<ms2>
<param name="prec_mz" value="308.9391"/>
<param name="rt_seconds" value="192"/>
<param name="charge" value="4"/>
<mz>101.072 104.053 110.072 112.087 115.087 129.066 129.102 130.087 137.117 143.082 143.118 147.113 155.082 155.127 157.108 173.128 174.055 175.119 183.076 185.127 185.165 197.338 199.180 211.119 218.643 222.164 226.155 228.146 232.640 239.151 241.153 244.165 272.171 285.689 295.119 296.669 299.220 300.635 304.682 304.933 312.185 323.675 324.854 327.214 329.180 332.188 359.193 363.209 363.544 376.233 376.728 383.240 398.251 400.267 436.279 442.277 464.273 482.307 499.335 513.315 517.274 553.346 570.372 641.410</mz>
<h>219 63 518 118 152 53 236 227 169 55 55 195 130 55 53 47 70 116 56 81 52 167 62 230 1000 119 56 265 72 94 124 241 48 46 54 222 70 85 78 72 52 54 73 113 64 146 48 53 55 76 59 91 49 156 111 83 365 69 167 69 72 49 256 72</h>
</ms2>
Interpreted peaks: 101.072: imm(Q), 110.072: imm(H), 112.087: imm(R-NH3), 115.087: AA-CO internal, 129.102: y1-H2O+, 130.087: y1-NH3+, 143.082: AA internal, 147.113: y1+, 211.119: b2-NH3+, 226.155: y2-H2O+, 228.146: b2+, 232.640: b4++, 244.165: y2+, 285.689: y5++, 296.669: b5++, 299.220: a3+, 304.682: precursor-NH3++++, 304.933: precursor-NH3++++ 13C, 323.675: b6-NH3++, 327.214: b3+, 332.188: b6++, 359.193: b7-NH3++, 376.728: y7-NH3++, 383.240: y3-NH3+, 398.251: AAVR internal, 400.267: y3+, 436.279: a4+, 464.273: b4+, 482.307: y4-NH3+, 499.335: y4+, 553.346: y5-NH3+, 570.372: y5+, 641.410: y6+
What it could be:
- ARVHQAAVRPK	0.99
Mods: none
Formula: C53H93N21O13
Theoretical neutral mass: 1231.7262 Da
Precursor mass error: +0.9 ppm
Protein's organism: Homo sapiens
Neutral mass: 1231.727 Da
Order taken from the database: A1-R2

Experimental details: The origin of the sample is Homo sapiens. Recorded for this sample: strain: HEK293; material: cells; extract: total proteome; method: SILAC labelling; fraction: 11. The proteins were cleaved with trypsin. Peptide fragmentation: HCD.